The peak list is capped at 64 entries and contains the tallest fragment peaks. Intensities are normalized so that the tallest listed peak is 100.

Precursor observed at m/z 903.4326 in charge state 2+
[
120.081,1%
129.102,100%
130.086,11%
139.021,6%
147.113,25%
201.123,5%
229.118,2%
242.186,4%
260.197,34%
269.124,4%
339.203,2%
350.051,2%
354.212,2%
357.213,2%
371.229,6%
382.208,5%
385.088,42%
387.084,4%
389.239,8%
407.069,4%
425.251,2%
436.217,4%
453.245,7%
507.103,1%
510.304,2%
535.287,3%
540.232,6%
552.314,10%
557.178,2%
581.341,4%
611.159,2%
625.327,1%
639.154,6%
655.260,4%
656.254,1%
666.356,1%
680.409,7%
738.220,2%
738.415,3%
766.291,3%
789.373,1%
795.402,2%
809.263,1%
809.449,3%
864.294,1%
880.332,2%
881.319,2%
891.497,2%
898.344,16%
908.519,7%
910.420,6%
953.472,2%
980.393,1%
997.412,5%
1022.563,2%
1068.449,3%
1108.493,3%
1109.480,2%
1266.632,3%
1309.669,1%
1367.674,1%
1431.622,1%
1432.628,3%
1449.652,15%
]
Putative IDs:
* DLKPGNLAVNEDC[Trioxidation]ELK: 90%
Elemental formula: C74H124N20O30S; Calculated monoisotopic mass: 1804.8513 Da; Bond coverage: 12 of 15
Assignments: 147.113 = y1, 260.197 = y2, 389.239 = y3, 540.232 = y4, 655.260 = y5, 898.344 = y7, 997.412 = y8, 1068.449 = y9, 1449.652 = y13, 789.373 = y14^2, 229.118 = b2, 357.213 = b3, 625.327 = b6, 738.415 = b7, 809.449 = b8, 908.519 = b9, 1022.563 = b10, 1266.632 = b12, 129.102 = y1-H2O, 130.086 = y1-NH3, 242.186 = y2-H2O, 371.229 = y3-H2O, 766.291 = y6-H2O, 880.332 = y7-H2O, 881.319 = y7-NH3, 980.393 = y8-NH3, 1432.628 = y13-NH3, 339.203 = b3-H2O, 891.497 = b9-NH3, 201.123 = a2, 269.124 = int. PGN, 382.208 = int. PGNL, 453.245 = int. PGNLA, 552.314 = int. PGNLAV

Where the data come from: The sample comes from Homo sapiens. Conditions of this sample: material: recombinant tau 0N4R protein; genotype: wild type tau; treatment: PKA then SAPK4 phosphorylation. Protease for the digest: trypsin. The measurements were made on Q Exactive.